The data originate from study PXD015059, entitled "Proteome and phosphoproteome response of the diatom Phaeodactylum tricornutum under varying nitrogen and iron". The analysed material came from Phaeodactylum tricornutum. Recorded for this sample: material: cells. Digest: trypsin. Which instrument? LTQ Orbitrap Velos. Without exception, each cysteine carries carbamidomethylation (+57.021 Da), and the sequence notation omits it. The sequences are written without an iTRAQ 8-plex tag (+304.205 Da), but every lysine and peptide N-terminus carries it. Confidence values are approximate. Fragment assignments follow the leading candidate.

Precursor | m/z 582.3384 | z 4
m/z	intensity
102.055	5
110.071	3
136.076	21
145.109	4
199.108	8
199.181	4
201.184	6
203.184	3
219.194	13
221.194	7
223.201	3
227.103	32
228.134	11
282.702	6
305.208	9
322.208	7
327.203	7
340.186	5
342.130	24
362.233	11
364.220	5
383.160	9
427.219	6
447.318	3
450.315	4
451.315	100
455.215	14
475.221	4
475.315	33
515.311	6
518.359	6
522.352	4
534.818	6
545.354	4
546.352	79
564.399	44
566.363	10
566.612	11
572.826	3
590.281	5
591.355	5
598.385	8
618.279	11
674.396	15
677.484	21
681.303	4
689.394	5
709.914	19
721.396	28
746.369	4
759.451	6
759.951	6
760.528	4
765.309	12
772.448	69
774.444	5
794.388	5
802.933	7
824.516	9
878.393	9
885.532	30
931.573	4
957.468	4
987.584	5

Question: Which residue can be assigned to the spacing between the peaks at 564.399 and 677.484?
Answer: Observed difference: 113.085. Matching residue: leucine or isoleucine (L/I). Residue mass: 113.084.

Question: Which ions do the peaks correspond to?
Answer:
451.315	y1 +K
564.399	y2 +I
282.702	y2^2
677.484	y3 +L
824.516	y4 +M[+15.9949]
987.584	y5 +Y
721.396	y9^2
362.233	b1 +G
475.315	b2 +L
546.352	b3 +A
772.448	b5 +PE
885.532	b6 +I
689.394	y9-64^2
447.318	a2
518.359	a3
199.108	internal PE-28
227.103	internal PE
340.186	internal PEI
342.130	internal PED
455.215	internal IPED
681.303	internal PEIPED
765.309	internal PEDLYM[+15.9949]
102.055	imm E
136.076	imm Y

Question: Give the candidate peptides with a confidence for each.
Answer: GLAPEIPEDLYM[+15.9949]LIK
Posterior probability: 0.99

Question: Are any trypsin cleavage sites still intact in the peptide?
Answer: None.

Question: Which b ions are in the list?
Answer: b1, b2, b3, b5 and b6.

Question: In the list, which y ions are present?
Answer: y1, y2, y3, y4, y5 and y9.